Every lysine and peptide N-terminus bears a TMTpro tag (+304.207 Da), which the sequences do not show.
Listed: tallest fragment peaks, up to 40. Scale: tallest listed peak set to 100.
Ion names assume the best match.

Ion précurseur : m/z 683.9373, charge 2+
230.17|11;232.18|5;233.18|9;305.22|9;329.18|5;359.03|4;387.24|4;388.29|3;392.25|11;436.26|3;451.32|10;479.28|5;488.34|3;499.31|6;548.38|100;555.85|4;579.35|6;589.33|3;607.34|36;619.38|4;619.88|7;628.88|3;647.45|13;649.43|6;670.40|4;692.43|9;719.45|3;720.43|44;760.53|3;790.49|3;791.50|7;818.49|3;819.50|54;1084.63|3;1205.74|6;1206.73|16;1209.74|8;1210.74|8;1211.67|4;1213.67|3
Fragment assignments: 305.22 whole tag | 329.18 SQI internal | 392.25 b1 | 451.32 y1 | 479.28 b2 | 548.38 y2 | 579.35 a3 | 589.33 b3-H2O | 607.34 b3 | 647.45 y3 | 692.43 a4 | 720.43 b4 | 760.53 y4 | 791.50 a5 | 819.50 b5
ID: SSQIVPK, 0.99
Mods: only the fixed ones
Formula: C49[13C]14H109N11[15N]4O17
Theoretical neutral mass: 1365.8477 Da
Precursor error: +9.0 ppm
Share of listed intensity explained: 70%
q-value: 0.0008
Taxon: Mus musculus

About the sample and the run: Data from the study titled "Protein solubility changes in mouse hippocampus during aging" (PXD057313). Sample from Mus musculus. Sample details: run type: fraction series; material: hippocampus; fraction: 1. Protease for the digest: trypsin. Note that the data were acquired on Orbitrap Exploris 480 with HCD fragmentation.